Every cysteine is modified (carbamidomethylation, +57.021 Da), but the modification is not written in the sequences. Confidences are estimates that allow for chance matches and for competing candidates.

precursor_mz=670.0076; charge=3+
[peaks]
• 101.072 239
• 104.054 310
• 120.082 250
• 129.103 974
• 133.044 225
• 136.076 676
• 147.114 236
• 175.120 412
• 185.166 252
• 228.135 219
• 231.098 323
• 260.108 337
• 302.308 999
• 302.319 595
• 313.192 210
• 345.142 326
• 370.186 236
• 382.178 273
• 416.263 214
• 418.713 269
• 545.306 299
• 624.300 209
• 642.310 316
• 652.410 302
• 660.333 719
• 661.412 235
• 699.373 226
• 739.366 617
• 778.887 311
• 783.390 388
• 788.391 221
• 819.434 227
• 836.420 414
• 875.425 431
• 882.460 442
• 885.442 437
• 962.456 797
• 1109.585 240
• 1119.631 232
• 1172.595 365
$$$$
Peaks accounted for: 175.120 is y1, 416.263 is y4, 545.306 is y5, 660.333 is y6, 788.391 is y7, 875.425 is y8, 962.456 is y9, 1172.595 is y11, 642.310 is b6, 739.366 is b7, 836.420 is b8, 624.300 is b6-H2O, 129.103 is a2, 101.072 is Imm-Q
Ranked matches:
1. VGLEQDPPPLSSQDEAAVR | 0.99
Modified residues: none
Monoisotopic mass: 2006.9909 Da
Error: +5.0 ppm
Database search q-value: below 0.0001
Protein match: Nonsense-mediated mRNA decay factor (F1MLM3)
Location: 721-739
Species: Bos taurus
Precursor neutral mass: 2007.001 Da

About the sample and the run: The sample was prepared from Bos taurus. Sample conditions: material: in vitro matured oocytes (pool of 200). Digest: trypsin. The mass spectrometer used for acquisition was Q Exactive.